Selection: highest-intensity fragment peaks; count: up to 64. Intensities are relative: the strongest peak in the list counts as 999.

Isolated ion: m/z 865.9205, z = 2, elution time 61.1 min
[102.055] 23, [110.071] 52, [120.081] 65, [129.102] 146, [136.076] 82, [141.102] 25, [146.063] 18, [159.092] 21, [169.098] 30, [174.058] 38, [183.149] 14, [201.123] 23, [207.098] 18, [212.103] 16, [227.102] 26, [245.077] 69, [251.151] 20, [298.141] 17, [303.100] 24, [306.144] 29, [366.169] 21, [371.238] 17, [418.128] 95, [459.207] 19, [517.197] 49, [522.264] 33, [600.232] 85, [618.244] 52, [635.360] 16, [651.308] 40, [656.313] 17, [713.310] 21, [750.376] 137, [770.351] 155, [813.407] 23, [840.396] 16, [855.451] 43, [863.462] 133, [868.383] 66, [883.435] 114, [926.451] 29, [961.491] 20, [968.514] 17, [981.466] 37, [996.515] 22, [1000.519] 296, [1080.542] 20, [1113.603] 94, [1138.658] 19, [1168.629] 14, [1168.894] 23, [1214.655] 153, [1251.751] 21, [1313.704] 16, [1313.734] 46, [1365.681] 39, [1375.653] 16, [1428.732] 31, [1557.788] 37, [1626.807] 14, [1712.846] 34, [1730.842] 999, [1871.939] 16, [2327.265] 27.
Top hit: [+42.0106]-MEDVTLHIVERPYS - high
Modified residues: acetylation on the N-terminus
Chemical formula: C76H119N19O25S
Share of listed intensity explained: 73%
Backbone bonds with an ion: 12 of 13
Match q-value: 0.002
Protein: Caveolae-associated protein 1 (Cavin1, O54724)
Residues: 1-14
Precursor neutral mass: 1729.826 Da
Labelled peaks: p (1730.842); y8 (1000.519); y10 (1214.655); y6 (750.376); y7 (863.462); b3 (418.128); y9 (1113.603); b5-18 (600.232); Y immonium (136.076); internal ED (245.077); b7 (868.383); H immonium (110.071); b5 (618.244); b4 (517.197); y11 (1313.734); y5 (651.308); b11 (1365.681); b1 (174.058); y13 (1557.788); b8 (981.466); y4 (522.264); y12 (1428.732); b2 (303.100); b13^2+ (813.407); E immonium (102.055); internal VT (201.123); b6-18 (713.310); y3 (366.169); b9 (1080.542); internal LH (251.151); a1 (146.063); a7 (840.396)

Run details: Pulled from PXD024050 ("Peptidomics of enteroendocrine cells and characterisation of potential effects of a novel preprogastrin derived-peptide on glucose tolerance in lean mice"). The sample material stems from Mus musculus. Take into account that no protease digestion was applied to these peptides. Acquisition instrument: Q Exactive.